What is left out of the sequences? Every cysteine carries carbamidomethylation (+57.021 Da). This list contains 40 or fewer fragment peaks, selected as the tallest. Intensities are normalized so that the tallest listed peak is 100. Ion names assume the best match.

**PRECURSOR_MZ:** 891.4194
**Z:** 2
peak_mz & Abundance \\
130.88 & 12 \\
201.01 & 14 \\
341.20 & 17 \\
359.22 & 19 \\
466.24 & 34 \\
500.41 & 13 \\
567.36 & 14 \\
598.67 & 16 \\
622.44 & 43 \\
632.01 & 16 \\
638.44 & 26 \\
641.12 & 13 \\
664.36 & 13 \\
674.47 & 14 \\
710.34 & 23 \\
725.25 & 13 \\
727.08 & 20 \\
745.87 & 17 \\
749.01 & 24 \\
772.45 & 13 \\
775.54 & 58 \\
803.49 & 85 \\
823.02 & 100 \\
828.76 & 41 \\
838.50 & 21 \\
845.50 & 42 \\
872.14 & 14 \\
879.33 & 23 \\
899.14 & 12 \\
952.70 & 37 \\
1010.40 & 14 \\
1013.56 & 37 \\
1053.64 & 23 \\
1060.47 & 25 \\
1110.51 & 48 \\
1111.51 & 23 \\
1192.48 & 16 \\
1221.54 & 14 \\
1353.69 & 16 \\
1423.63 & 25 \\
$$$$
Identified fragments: 466.24 y4, 567.36 y5 +T, 638.44 y6 +A, 838.50 y8 +EA, 1053.64 y10 +SQ, 1110.51 y11 +G, 1423.63 y14 +ANQ, 359.22 b4, 1221.54 y12-NH3, 803.49 y16-H2O 2+, 341.20 b4-H2O, 1111.51 y11 isotope
Interpretation: SAEAANQGSQEAATYGVK
Conf.: 90%
Mods: none | Molecular formula: C73H116N22O30 | Theoretical neutral mass: 1780.8228 Da | Error: +0.8 ppm | Explained intensity: 33% | Backbone bonds with an ion: 7 of 17 | Source protein: Dihydropteridine reductase (Tery_0696, Q118E3) | Protein positions: 36-53 | Taxon: Trichodesmium erythraeum | Observed mass: 1780.824 Da | Stretches of unproven order: S1-A4, A5-Q7, S9-Q10, E11-A12, Y15-K18

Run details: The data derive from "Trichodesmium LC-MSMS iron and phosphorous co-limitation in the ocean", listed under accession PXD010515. Source organism: Trichodesmium erythraeum IMS101. The sample: strain: IMS101. The peptides come from proteins digested with trypsin. Spectra from Orbitrap Fusion. Low-resolution MS/MS; allow 0.5 m/z on fragment masses.